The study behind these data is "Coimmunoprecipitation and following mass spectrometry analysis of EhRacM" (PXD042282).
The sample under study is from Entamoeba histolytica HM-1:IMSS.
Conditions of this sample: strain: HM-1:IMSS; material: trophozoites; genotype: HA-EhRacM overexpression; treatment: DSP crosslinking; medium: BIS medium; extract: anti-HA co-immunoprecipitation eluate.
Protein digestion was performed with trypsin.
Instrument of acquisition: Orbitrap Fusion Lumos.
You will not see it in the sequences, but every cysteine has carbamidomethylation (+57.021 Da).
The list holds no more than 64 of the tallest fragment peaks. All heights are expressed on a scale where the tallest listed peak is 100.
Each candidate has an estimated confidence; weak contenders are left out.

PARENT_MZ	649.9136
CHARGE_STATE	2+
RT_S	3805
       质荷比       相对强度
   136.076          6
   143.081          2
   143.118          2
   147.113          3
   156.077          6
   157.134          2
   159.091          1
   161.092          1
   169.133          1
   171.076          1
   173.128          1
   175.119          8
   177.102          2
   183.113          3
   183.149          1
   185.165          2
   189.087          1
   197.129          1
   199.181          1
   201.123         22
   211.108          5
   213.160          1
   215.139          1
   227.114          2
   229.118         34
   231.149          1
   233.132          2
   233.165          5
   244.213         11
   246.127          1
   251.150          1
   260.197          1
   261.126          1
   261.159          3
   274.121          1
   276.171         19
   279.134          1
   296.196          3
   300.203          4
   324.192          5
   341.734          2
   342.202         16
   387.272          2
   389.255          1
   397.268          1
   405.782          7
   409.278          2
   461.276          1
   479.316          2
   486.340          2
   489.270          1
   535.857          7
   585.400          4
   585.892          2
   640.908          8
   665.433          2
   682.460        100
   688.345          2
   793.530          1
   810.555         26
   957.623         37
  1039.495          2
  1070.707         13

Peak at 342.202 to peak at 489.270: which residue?
They sit 147.068 apart, and that matches phenylalanine (F) (residue mass 147.068).

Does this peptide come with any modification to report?
No, there is none to report.

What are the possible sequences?
EVIFKPVVIVR, high, 99%

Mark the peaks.
  169.133 int. PV-CO
  175.119 y1
  185.165 int. VI-CO
  197.129 int. PV
  201.123 a2
  211.108 b2-H2O
  213.160 int. VI
  229.118 b2
  233.165 int. IF-CO
  261.159 int. IF
  276.171 int. FK
  296.196 int. PVV
  324.192 b3-H2O
  341.734 y6++
  342.202 b3
  387.272 y3
  389.255 int. IFK
  397.268 y7-NH3++
  405.782 y7++
  409.278 int. PVVI
  461.276 a4
  479.316 y8++
  486.340 y4
  489.270 b4
  535.857 y9++
  640.908 precursor-H2O++
  665.433 y6-NH3
  682.460 y6
  793.530 y7-NH3
  810.555 y7
  957.623 y8
  1070.707 y9

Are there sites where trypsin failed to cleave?
Missed sites: 0.

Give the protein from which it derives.
Actin-related protein 2/3 complex subunit 4 (EHI_030820, C4LSV0), residues 45 to 55.